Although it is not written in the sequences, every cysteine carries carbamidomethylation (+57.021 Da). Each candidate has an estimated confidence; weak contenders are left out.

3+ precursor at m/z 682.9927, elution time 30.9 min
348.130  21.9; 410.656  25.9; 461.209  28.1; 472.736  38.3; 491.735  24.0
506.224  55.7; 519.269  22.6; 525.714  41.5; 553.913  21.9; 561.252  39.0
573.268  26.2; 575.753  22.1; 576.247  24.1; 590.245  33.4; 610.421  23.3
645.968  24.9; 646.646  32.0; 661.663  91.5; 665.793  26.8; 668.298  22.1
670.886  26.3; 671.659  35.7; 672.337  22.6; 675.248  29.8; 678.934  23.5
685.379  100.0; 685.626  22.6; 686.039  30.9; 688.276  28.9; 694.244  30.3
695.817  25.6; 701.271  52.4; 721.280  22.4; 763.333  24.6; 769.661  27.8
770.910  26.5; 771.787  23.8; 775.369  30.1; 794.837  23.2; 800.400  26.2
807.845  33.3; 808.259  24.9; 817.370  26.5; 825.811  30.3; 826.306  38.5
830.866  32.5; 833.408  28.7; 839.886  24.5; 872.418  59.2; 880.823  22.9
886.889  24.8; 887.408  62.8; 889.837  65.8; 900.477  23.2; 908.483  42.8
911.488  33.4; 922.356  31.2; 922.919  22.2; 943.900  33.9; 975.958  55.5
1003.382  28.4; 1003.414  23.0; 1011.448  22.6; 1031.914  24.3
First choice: PGLTHTM[Oxidation]EQHVDPEALQK
Posterior probability: 50%
Fragment annotation:
506.224	b9++
661.663	precursor-CH4SO+++
685.379	y6
800.400	y7
839.886	y14++
1011.448	b9

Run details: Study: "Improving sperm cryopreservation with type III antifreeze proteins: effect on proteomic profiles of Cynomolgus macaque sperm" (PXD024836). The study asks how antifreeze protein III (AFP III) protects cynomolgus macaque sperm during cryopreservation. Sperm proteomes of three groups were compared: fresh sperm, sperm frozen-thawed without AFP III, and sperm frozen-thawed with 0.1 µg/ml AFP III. The sample: organism: Macaca fascicularis; material: sperm. The sample was digested using trypsin. Note that the instrument was timsTOF Pro.